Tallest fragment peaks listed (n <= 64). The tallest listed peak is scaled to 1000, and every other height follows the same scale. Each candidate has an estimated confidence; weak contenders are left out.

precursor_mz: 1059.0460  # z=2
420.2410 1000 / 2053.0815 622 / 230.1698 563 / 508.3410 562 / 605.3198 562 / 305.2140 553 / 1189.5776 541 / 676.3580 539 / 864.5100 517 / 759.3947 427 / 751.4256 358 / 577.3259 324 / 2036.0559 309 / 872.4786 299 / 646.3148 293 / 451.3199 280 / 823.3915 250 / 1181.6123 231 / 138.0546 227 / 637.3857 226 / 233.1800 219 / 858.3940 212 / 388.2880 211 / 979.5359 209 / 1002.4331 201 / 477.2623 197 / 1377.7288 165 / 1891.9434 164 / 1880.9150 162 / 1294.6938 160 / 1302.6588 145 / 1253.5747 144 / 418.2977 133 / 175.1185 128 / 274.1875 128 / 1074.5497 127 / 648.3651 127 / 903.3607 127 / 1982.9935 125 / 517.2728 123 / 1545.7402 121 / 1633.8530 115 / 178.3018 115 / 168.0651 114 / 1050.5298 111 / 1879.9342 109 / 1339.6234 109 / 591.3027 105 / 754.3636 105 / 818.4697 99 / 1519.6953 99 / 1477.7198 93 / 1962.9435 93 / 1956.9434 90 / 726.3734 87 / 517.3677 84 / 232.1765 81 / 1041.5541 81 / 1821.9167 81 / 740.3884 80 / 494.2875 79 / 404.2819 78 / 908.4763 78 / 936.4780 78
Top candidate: [TMTpro]-DGQAM[Oxidation]LW[Oxidation]DLNEGK[TMTpro] (confidence 0.90)
Mods: a TMTpro tag on the N-terminus, oxidation on M5, oxidation on W7 and a TMTpro tag on K13
Theoretical neutral mass: 2116.0756 Da
Precursor error: +0.9 ppm
Explained intensity: 60%
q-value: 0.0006
Species: Mus musculus
Precursor neutral mass: 2116.077 Da
Marked peaks:
305.21: tag ion
420.24: b1
451.32: y1
477.26: b2
508.34: y2
577.33: a3
605.32: b3
637.39: y3
648.37: a4
676.36: b4
751.43: y4
759.39: b5-CH4SO
823.39: b5
864.51: y5
872.48: b6-CH4SO
908.48: a6
936.48: b6
979.54: y6
1050.53: parent-NH3++
1074.55: b7-CH4SO
1181.61: y7
1189.58: b8-CH4SO
1253.57: b8
1294.69: y8
1302.66: b9-CH4SO
1377.73: y9-CH4SO
1545.74: b11-CH4SO
1633.85: y12-CH4SO

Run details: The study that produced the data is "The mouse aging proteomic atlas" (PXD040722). The biological material was derived from Mus musculus. Conditions of this sample: strain: C57BL/6J; genotype: wild type; mixed in run: ages 6, 15, 24 and 30 months. The peptides result from digestion with trypsin. Analysis was carried out on Orbitrap Fusion Lumos.